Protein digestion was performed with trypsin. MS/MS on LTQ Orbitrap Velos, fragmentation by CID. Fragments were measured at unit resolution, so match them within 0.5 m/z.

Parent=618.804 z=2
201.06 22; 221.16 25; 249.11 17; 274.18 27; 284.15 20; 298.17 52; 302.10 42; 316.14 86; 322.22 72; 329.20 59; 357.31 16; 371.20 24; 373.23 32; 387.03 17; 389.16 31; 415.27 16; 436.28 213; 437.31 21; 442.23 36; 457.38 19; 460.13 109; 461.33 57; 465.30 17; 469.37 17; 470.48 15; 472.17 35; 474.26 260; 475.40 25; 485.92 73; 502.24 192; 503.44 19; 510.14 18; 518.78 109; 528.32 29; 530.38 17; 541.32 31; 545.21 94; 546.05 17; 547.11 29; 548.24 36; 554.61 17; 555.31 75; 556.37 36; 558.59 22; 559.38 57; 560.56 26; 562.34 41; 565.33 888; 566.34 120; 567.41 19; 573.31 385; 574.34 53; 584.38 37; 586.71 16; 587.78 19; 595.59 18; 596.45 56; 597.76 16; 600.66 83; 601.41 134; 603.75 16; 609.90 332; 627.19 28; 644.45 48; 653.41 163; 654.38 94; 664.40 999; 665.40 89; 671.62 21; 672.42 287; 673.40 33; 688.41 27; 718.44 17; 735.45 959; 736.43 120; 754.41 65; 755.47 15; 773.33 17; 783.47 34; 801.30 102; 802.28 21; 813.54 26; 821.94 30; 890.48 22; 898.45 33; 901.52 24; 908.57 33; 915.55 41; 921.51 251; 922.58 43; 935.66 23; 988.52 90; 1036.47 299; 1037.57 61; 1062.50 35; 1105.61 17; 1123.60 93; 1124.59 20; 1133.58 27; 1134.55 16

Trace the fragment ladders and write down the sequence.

Given a precursor m/z of 618.804 and a charge of 2+, the neutral mass equals 1235.593 Da.

y series, read from the C-terminus, beginning at water plus a proton (19.018):
y2 322.22: +303.20 = tentatively F + R, or M(+15.99) + R, order unknown
y3 436.28: +114.06 = N
y4 565.33: +129.05 = E
y5 664.40: +99.07 = V
y6 735.45: +71.05 = A
y7 921.51: +186.06 = W
y8 1036.47: +114.96 = D
y9 1123.60: +87.13 = S
Gap between the last y ion and the whole peptide (MH+): 113.00 = L/I

The b series is read from the N-terminus and starts from a proton (1.007):
b? 316.14: +315.13 = tentatively E + W, order unknown
b? 502.24: +186.10 = W
b? 573.31: +71.07 = A
b? 672.42: +99.11 = V
b? 801.30: +128.88 = E
b? 915.55: +114.25 = N
b? 1062.50: +146.95 = F
From the final b ion to the whole peptide (MH+ minus water): 156.09 = R

LSDWAVENFR is the matched peptide, and its calculated mass is 1235.593 Da. The mass differences alone cannot distinguish L from I.

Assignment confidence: very high, 99%
Assignments: y2 at 322.22, y3 at 436.28, y4 at 565.33, y5 at 664.40, y6 at 735.45, y7 at 921.51, y8 at 1036.47, y8++ at 518.78, y9 at 1123.60, y9++ at 562.34, b3 at 316.14, b4 at 502.24, b5 at 573.31, b6 at 672.42, b7 at 801.30, b8 at 915.55, b9 at 1062.50, b3-H2O at 298.17, b5-H2O at 555.31, b7-H2O at 783.47, b8-NH3 at 898.45, a4 at 474.26, prec-H2O++ at 609.90, y3 13C at 437.31, b5-H2O 13C at 556.37, y4 13C at 566.34, b5 13C at 574.34, y5 13C at 665.40, b6 13C at 673.40, y6 13C at 736.43, b7 13C at 802.28, y7 13C at 922.58, y8 13C at 1037.57, y9 13C at 1124.59